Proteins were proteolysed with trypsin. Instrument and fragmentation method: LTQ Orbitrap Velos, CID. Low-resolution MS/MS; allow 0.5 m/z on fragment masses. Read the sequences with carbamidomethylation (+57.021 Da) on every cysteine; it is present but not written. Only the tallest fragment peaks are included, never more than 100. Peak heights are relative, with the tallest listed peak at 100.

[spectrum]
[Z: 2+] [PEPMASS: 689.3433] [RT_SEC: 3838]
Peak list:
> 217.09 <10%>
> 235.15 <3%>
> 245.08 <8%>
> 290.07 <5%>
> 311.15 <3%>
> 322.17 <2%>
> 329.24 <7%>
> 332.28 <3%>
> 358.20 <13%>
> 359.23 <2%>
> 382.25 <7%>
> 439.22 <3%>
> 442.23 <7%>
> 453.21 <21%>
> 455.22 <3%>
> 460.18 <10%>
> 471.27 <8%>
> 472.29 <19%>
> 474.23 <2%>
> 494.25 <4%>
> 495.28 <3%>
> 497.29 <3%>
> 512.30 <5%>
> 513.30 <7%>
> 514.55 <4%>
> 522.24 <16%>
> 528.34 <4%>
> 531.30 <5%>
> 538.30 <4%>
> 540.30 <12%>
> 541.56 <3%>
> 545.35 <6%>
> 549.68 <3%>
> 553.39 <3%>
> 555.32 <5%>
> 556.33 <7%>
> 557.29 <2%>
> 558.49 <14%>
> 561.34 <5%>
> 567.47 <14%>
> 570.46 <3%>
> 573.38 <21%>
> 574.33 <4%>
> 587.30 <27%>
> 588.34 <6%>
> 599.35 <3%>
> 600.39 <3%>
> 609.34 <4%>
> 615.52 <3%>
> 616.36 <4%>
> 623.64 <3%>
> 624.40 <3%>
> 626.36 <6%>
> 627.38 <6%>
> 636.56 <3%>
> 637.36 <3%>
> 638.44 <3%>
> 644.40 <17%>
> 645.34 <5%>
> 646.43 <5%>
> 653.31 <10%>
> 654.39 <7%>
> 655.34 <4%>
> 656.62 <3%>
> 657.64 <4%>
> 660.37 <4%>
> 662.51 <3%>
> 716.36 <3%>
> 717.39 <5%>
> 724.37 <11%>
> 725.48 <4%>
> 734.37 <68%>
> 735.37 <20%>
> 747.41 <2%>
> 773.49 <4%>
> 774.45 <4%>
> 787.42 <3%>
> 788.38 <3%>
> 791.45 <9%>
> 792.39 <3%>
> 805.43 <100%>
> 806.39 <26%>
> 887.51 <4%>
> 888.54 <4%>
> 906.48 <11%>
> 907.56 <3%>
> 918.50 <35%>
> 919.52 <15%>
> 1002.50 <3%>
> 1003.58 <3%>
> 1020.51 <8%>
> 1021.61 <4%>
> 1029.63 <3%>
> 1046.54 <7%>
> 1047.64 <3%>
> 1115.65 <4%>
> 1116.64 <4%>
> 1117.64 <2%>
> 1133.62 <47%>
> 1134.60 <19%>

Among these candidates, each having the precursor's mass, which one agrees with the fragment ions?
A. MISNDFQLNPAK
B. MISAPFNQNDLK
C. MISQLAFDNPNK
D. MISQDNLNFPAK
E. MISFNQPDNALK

Final answer: C, MISQLAFDNPNK. A count of matched b and y ions gives 7 for A, 7 for B, 19 for C, 8 for D and 9 for E.

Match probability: 99%
Annotation:
- 217.09: a2
- 245.08: b2
- 332.28: b3
- 358.20: y3
- 359.23: y3 isotope
- 442.23: b4-18
- 455.22: y4-17
- 460.18: b4
- 472.29: y4
- 545.35: a5
- 555.32: b5-18
- 556.33: b5-17
- 557.29: b5-17 isotope
- 558.49: y10-18^2+
- 567.47: y10^2+
- 573.38: b5
- 574.33: b5 isotope
- 587.30: y5
- 588.34: y5 isotope
- 626.36: b6-18
- 627.38: b6-17
- 644.40: b6
- 645.34: b6 isotope
- 716.36: y6-18
- 717.39: y6-17
- 734.37: y6
- 735.37: y6 isotope
- 773.49: b7-18
- 787.42: y7-18
- 788.38: y7-17
- 791.45: b7
- 792.39: b7 isotope
- 805.43: y7
- 806.39: y7 isotope
- 888.54: b8-18
- 906.48: b8
- 907.56: b8 isotope
- 918.50: y8
- 919.52: y8 isotope
- 1002.50: b9-18
- 1020.51: b9
- 1021.61: b9 isotope
- 1046.54: y9
- 1047.64: y9 isotope
- 1115.65: y10-18
- 1133.62: y10
- 1134.60: y10 isotope